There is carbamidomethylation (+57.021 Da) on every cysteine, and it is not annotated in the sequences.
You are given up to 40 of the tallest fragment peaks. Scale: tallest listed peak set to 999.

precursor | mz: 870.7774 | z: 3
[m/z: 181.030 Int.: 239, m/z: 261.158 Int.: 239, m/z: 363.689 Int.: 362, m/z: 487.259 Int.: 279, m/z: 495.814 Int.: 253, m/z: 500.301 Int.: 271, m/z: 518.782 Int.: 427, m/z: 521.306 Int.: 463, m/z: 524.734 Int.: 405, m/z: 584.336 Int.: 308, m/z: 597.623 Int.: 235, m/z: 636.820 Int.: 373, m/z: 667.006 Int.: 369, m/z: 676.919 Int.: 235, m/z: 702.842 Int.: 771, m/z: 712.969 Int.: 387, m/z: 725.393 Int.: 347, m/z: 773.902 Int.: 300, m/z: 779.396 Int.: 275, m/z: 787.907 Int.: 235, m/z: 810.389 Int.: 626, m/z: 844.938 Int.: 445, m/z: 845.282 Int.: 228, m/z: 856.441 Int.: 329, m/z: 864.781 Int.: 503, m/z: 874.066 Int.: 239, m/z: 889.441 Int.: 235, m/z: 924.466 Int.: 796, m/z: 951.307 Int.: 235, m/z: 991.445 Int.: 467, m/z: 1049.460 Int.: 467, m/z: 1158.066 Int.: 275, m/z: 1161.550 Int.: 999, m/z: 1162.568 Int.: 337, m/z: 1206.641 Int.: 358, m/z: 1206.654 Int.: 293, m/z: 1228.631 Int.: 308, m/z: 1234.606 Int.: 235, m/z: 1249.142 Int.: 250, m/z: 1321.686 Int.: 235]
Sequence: none found

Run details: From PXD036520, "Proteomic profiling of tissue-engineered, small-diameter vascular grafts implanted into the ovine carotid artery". organism=Ovis aries. Protein cleavage by trypsin. Note that the instrument was timsTOF Pro.